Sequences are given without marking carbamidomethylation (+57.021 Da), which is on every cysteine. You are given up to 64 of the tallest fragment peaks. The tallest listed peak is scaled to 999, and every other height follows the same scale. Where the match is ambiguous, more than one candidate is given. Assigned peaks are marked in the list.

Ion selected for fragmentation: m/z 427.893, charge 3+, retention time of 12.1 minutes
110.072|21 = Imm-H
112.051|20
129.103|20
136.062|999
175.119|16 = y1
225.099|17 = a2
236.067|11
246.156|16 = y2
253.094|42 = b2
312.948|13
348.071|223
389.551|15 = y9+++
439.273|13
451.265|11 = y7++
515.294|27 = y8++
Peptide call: DHQKLEREAR
Confidence: 90%
Close rivals: nothing close
Formula: C52H88N20O18 | Theoretical neutral mass: 1280.6585 Da | Bonds covered: 5 of 9 | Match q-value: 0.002 | Order taken from the database: K4-E8

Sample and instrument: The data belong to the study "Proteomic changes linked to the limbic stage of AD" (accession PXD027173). Sample origin: Homo sapiens. Postmortem brain regions affected in the limbic stage of Alzheimer's disease (Braak III-IV) were compared with control brains by global proteomics, acetylation stoichiometry and phosphoproteomics. The regions are total hippocampus, CA1, entorhinal cortex and perirhinal cortex. Only 7 runs are deposited here, all from Alzheimer's disease tissue, mostly phosphoproteome runs. Recorded for this sample: material: brain tissue, CA1 field of hippocampus; clinical group: Alzheimer's disease (Braak stage III-IV); extract: Fe(III)-IMAC phosphopeptide enrichment. Digest: trypsin. Which instrument and fragmentation? Q Exactive HF and HCD.